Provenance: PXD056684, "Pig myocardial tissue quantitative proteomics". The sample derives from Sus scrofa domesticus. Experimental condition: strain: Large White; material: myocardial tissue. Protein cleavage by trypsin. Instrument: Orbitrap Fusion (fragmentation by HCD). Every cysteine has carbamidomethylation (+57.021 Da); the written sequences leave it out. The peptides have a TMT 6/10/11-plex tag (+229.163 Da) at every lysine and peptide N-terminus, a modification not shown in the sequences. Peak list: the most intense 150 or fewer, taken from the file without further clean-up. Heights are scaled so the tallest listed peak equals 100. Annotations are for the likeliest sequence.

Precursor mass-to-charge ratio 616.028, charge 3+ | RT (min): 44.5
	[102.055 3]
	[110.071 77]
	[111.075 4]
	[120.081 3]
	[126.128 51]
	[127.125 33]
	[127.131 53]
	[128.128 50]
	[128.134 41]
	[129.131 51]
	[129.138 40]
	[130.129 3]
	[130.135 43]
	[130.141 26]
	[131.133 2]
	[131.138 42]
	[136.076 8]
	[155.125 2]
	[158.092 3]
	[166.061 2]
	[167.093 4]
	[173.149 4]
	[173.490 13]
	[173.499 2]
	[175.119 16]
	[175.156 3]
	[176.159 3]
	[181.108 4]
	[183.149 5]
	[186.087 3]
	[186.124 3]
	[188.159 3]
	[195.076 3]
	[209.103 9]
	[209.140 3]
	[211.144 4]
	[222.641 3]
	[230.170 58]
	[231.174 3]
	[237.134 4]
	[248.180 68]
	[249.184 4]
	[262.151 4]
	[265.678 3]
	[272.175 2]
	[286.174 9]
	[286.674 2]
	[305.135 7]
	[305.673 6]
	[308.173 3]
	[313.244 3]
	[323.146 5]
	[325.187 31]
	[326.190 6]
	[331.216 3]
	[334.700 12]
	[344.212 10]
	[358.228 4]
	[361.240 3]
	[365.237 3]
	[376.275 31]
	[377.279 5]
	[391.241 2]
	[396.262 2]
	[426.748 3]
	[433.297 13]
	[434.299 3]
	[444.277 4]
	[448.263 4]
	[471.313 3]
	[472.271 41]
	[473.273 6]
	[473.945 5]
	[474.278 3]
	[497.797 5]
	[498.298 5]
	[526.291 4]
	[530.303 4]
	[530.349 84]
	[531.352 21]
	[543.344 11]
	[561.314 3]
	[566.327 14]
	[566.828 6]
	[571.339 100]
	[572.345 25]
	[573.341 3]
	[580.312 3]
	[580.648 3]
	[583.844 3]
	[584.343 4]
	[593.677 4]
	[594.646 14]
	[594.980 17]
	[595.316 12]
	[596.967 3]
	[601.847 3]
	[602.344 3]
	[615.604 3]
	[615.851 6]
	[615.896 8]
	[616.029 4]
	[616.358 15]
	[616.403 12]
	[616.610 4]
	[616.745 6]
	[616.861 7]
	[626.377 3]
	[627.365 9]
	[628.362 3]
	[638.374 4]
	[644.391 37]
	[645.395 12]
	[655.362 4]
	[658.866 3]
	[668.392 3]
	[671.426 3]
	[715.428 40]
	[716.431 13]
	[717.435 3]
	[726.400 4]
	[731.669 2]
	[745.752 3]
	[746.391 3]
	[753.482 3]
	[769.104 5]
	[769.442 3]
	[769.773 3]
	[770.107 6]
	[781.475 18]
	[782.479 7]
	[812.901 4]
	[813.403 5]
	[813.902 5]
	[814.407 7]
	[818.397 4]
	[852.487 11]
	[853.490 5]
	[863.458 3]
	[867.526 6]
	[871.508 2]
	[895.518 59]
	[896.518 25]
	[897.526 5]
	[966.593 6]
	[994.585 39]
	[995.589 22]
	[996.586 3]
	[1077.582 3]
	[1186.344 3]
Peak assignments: {"571.34": "b3", "530.35": "y3", "110.07": "immonium H", "895.52": "b6", "230.17": "cleaved tag", "127.13": "tag reporter", "129.13": "tag reporter", "126.13": "tag reporter", "128.13": "tag reporter", "130.14": "tag reporter", "131.14": "tag reporter", "472.27": "b2", "128.13": "tag reporter", "129.14": "tag reporter", "715.43": "y5", "994.59": "b7", "644.39": "y4", "127.13": "tag reporter", "376.28": "y1", "325.19": "int. QVP", "130.14": "tag reporter", "896.52": "b6 13C", "572.35": "b3 13C", "995.59": "b7 13C", "531.35": "y3 13C", "781.48": "b5", "566.33": "b8^2", "716.43": "y5 13C", "433.30": "y2", "645.40": "y4 13C", "852.49": "y6", "543.34": "a3", "344.21": "b1", "209.10": "int. HA", "627.37": "y4-17", "782.48": "b5 13C", "867.53": "a6", "566.83": "b8^2 13C", "473.27": "b2 13C", "326.19": "int. QVP 13C", "966.59": "a7", "853.49": "y6 13C", "323.15": "int. HAN", "897.53": "b6 13C2", "377.28": "y1 13C", "183.15": "int. PI-28", "211.14": "int. PI", "638.37": "y10^2", "237.13": "int. VH", "111.08": "immonium H 13C", "444.28": "a2", "616.03": "parent^3", "181.11": "int. HA-28", "265.68": "y3^2", "601.85": "b9^2", "602.34": "b9^2 13C", "158.09": "int. AN-28", "426.75": "y6^2", "209.14": "int. VH-28", "231.17": "cleaved tag 13C", "996.59": "b7 13C2", "668.39": "b4", "753.48": "a5", "717.44": "y5 13C2", "474.28": "b2 13C2", "308.17": "int. VHA", "658.87": "b10^2", "186.09": "int. AN", "626.38": "y4-18", "561.31": "int. PINVH", "434.30": "y2 13C", "130.13": "tag reporter", "131.13": "tag reporter"}
Candidate sequences: {"NQVPINVHANPGK": 0.99}
Modified residues: only the fixed ones | Formula: C76[13C]8H138N22[15N]2O22 | Calculated mass: 1845.0627 Da | Bond coverage: 12 of 12